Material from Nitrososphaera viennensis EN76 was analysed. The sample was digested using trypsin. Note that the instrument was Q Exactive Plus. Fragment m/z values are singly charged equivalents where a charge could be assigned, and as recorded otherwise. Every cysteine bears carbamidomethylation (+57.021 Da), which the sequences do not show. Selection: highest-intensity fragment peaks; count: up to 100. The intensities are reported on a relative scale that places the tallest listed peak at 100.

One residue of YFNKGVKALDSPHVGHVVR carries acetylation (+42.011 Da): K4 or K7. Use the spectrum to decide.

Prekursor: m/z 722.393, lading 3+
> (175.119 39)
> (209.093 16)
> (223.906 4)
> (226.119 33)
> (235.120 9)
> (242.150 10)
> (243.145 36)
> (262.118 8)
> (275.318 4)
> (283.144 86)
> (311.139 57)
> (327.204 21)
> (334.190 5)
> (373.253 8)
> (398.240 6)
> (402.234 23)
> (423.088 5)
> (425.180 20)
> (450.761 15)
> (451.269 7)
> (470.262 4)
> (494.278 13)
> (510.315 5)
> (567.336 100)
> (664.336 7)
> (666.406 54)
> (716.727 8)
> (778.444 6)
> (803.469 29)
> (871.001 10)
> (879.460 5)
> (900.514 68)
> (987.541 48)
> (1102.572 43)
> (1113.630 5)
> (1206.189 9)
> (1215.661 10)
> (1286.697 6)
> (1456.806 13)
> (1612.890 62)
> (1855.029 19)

Localized to K7: YFNKGVK(+42.01)ALDSPHVGHVVR. Compatible with y14++ at 778.444, y13 at 1456.806 and y15 at 1612.890: K7. Not compatible: K4.

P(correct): 85%
Explained peaks: y1 at 175.12, int. PH at 235.12, int. K(+42.01)A at 242.15, int. NK at 243.15, int. FN at 262.12, a2 at 283.14, b2 at 311.14, int. GVK(+42.01) at 327.20, int. PHV at 334.19, y3 at 373.25, int. GVK(+42.01)A at 398.24, y7++ at 402.23, b3 at 425.18, y8++ at 450.76, int. K(+42.01)ALD at 470.26, y9++ at 494.28, y4 at 510.32, y5 at 567.34, y6 at 666.41, precursor-NH3+++ at 716.73, y14++ at 778.44, y7 at 803.47, y16++ at 871.00, b7 at 879.46, y8 at 900.51, y9 at 987.54, y10 at 1102.57, y11 at 1215.66, y12 at 1286.70, y13 at 1456.81, y15 at 1612.89, y17 at 1855.03